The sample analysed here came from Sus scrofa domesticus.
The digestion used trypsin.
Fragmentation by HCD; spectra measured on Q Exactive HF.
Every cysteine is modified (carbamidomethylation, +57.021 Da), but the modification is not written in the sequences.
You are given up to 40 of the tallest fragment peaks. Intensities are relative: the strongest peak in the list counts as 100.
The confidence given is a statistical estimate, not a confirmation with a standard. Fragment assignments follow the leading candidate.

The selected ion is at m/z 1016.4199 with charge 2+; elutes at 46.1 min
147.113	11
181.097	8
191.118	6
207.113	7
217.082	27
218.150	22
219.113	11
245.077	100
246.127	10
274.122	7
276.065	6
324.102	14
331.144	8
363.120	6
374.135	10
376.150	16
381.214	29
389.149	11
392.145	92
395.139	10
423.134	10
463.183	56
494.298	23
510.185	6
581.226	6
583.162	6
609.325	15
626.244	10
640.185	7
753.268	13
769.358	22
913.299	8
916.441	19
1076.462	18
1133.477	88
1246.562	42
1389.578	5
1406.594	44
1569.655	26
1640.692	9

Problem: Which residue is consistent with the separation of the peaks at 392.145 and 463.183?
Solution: Between the peaks lies a gap of 71.038, matching alanine (A), for which the residue mass is 71.037.

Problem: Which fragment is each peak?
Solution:
147.113 → y1+
191.118 → int. FA-CO
217.082 → a2+
218.150 → y2+
219.113 → int. FA
245.077 → b2+
246.127 → int. CL-CO
274.122 → int. CL
276.065 → int. CD
324.102 → int. YC
331.144 → int. CLG
374.135 → b3-H2O+
381.214 → y3+
389.149 → int. CDL
392.145 → b3+
395.139 → int. AYC
423.134 → int. FCD
463.183 → b4+
494.298 → y4+
583.162 → int. CFCD
609.325 → y5+
626.244 → b5+
769.358 → y6+
1076.462 → y8+
1133.477 → y9+
1246.562 → y10+
1406.594 → y11+
1569.655 → y12+
1640.692 → y13+

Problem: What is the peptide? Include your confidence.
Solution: DEFAYCLGCFCDLYAK [0.99]